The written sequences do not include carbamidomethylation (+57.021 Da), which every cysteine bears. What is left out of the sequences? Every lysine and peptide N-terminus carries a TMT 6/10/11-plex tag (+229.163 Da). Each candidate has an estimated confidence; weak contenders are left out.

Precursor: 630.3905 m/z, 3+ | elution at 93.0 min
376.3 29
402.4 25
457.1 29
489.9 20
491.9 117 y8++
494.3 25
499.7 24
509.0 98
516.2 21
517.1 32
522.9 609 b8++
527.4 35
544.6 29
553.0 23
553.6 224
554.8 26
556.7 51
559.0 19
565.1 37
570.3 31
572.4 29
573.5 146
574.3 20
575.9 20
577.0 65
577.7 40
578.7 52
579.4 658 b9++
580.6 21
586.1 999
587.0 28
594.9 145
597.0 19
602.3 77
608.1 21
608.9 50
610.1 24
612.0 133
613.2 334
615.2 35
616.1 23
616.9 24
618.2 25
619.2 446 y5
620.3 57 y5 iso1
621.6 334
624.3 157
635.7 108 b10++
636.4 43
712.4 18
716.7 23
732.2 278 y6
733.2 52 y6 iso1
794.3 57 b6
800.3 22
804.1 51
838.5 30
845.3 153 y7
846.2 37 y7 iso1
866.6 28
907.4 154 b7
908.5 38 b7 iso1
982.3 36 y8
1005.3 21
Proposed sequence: LLAPLGLHLLPYSPR
How sure: firm, 99%
Theoretical neutral mass: 1888.1501 Da
Precursor mass error: -0.2 ppm
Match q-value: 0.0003
Source protein: Battenin (Cln3, Q61124)
Protein positions: 113-127
Protein's organism: Mus musculus
Neutral mass: 1888.150 Da
Stretches of unproven order: L1-G6, P11-R15

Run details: The sample analysed here came from Mus musculus. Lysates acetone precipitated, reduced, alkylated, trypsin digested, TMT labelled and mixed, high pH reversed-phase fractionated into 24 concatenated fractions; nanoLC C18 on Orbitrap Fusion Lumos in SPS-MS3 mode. The proteins had been digested by trypsin. Acquired with CID fragmentation. Fragments were measured at unit resolution, so match them within 0.5 m/z.